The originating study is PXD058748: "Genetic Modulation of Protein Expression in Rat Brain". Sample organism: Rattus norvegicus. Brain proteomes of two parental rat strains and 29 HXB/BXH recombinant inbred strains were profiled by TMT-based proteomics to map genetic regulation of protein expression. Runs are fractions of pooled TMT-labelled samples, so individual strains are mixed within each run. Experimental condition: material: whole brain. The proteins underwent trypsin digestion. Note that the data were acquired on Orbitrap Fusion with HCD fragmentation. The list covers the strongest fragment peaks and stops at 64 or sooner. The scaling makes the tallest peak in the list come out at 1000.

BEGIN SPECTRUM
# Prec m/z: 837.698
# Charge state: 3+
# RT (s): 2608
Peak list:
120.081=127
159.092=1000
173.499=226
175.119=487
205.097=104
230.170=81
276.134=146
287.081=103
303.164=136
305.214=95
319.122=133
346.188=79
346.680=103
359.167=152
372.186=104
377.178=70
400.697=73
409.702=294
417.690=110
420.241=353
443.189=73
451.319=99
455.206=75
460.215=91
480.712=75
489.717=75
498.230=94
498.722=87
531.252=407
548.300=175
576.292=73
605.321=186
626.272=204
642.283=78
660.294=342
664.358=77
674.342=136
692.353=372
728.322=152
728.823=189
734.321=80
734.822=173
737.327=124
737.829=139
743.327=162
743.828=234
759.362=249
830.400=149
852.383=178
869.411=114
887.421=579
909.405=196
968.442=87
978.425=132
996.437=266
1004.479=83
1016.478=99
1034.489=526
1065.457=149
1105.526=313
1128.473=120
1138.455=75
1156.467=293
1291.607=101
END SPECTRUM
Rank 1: [TMTpro]-DQGSC[Carbamidomethyl]GSC[Carbamidomethyl]WAFGAVEAM[Oxidation]SDR [probable, 90%]
Calculated monoisotopic mass: 2510.0585 Da; Matched intensity: 64%; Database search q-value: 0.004; Precursor neutral mass: 2510.072 Da
Annotated peaks: 120.081 is imm F, 159.092 is imm W, 175.119 is y1+, 276.134 is internal-AFG, 305.214 is intact tag, 359.167 is y3-H2O+, 377.178 is y3+, 420.241 is b1+, 460.215 is y4-CH4SO+, 531.252 is y5-CH4SO+, 548.300 is b2+, 605.321 is b3+, 660.294 is y6-CH4SO+, 664.358 is a4+, 674.342 is b4-H2O+, 692.353 is b4+, 759.362 is y7-CH4SO+, 830.400 is y8-CH4SO+, 852.383 is b5+, 887.421 is y9-CH4SO+, 909.405 is b6+, 968.442 is a7+, 978.425 is b7-H2O+, 996.437 is b7+, 1034.489 is y10-CH4SO+, 1105.526 is y11-CH4SO+, 1128.473 is a8+, 1138.455 is b8-H2O+, 1156.467 is b8+, 1291.607 is y12-CH4SO+